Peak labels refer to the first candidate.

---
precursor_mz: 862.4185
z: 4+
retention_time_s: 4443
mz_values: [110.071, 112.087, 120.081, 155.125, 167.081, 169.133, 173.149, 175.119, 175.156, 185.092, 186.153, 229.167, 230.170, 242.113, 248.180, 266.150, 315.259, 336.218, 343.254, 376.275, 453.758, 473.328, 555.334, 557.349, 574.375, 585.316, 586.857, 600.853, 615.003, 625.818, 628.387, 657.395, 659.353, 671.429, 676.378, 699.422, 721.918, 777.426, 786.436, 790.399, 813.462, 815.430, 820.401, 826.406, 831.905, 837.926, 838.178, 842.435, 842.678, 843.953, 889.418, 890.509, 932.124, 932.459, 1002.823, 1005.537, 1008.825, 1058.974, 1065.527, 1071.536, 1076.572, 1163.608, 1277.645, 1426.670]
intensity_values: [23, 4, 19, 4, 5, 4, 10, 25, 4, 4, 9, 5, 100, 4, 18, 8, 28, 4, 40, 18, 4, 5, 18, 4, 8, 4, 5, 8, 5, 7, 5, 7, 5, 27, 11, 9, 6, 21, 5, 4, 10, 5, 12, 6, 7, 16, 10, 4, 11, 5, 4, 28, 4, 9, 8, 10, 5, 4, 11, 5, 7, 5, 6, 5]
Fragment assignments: 175.119 is y_1 +R, 676.378 is y_6, 777.426 is y_7 +T, 890.509 is y_8 +I, 1005.537 is y_9 +D, 1076.572 is y_10 +A, 1163.608 is y_11 +S, 1277.645 is y_12 +N, 343.254 is b_1 +[TMT6plex]-L, 555.334 is b_3 +PD, 600.853 is b_7 2+, 657.395 is b_8 2+ +I, 721.918 is b_9 2+ +E, 786.436 is b_10 2+ +E, 843.953 is b_11 2+ +D, 615.003 is b_12 3+ +R, 659.353 is y_6-NH3, 831.905 is y_15-H3PO4 2+, 889.418 is y_16-H3PO4 2+, 315.259 is a_1, 837.926 is p-H3PO4 4+, 167.081 is internal PS-H2O, 185.092 is internal PS, 242.113 is internal GPS, 112.087 is imm(R-NH3), 120.081 is imm(F), 230.170 is tag ion, 838.178 is p-H3PO4 4+ isotope
Best candidate: [TMT6plex]-LPDSSNK[TMT6plex]IEEDRC[Carbamidomethyl]S[Phospho]NSADITGPSFIR - high, 98%
Modifications: a TMT 6/10/11-plex tag on the N-terminus, a TMT 6/10/11-plex tag on K7, carbamidomethylation on C13 and phosphorylation on S14; Molecular formula: C136[13C]8H235N38[15N]2O53PS; Calculated monoisotopic mass: 3445.6591 Da; Mass error: -4.1 ppm; Share of listed intensity explained: 59%; Bond coverage: 16 of 25; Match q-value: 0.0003; Organism: Homo sapiens

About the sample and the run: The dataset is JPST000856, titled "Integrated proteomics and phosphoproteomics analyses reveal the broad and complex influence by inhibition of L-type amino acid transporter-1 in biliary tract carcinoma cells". Organism of origin: Homo sapiens. The protease here was trypsin. Acquired on Q Exactive.